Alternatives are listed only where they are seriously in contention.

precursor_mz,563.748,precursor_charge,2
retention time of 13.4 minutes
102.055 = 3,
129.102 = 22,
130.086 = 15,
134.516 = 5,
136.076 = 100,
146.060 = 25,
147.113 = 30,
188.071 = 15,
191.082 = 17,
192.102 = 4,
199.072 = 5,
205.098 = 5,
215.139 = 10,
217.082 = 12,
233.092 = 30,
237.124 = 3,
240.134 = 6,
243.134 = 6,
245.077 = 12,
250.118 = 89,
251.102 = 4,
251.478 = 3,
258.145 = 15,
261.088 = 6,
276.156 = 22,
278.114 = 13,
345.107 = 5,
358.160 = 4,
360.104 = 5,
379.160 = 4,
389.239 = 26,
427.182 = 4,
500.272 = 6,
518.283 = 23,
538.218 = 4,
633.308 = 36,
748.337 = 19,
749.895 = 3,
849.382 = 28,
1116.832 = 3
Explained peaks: 147.113 y1 | 276.156 y2 | 849.382 y7 | 278.114 b3 | 129.102 y1-H2O | 130.086 y1-NH3 | 258.145 y2-H2O | 250.118 a3 | 199.072 internal-ES-H2O | 215.139 internal-LE-CO | 217.082 internal-ES | 243.134 internal-LE | 358.160 internal-DLE | 102.055 Imm-E | 136.076 Imm-Y
ID: GGYDLESEEK
ID confidence: 90%
Close rivals: none close
Modified residues: none
Elemental formula: C47H71N11O21
Calculated mass: 1125.4826 Da
Share of listed intensity explained: 58%
Bonds covered: 3 of 9
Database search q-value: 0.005
Source protein: Proheparin-binding EGF-like growth factor (Hbegf, Q06186)
Organism: Mus musculus
Observed mass: 1125.481 Da
Order not fixed by the main ion series: G1-Y3, D4-E8

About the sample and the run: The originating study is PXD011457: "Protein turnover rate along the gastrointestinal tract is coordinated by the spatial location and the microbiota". The sample originates from Mus musculus. Sample conditions: fraction: SAX fraction pH 3. Protein cleavage by trypsin. Fragmented by HCD.